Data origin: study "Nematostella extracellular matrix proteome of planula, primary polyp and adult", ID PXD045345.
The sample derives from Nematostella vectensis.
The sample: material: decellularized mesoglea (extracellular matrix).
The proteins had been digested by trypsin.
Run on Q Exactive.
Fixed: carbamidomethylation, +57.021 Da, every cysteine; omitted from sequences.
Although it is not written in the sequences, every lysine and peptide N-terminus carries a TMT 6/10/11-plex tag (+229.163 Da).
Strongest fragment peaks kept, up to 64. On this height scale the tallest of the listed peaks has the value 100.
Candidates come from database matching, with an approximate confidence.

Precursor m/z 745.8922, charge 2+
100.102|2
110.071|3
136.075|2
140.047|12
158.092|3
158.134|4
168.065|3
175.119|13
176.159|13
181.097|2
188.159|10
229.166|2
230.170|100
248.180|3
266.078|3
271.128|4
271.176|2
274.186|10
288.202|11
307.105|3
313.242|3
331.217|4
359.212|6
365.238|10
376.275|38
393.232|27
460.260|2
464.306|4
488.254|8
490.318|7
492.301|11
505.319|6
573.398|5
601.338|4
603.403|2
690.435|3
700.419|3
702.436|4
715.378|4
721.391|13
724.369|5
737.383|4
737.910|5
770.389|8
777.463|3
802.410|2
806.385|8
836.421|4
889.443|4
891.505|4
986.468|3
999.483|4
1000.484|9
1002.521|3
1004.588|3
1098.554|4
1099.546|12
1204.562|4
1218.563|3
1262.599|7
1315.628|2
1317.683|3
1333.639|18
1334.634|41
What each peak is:
y1 +K	376.275
y2 +E	505.319
y4 +SE	721.391
y5 +D	836.421
y6 +Y	999.483
y7 +V	1098.554
b1 +Y	393.232
b2 +V	492.301
b4 +YD	770.389
b6 +SE	986.468
a1	365.238
a2	464.306
precursor-NH3 2+	737.383
immonium Y	136.075
tag ion	230.170
Interpretation: YVYDSEEK [confident]
Formula: C62[13C]8H105N11[15N]2O22
Monoisotopic mass: 1489.7706 Da
Precursor mass error: -0.5 ppm
Matched intensity: 45%
Cleavages seen: 6 of 7
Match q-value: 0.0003
Order not shown by the fragments: S5-E6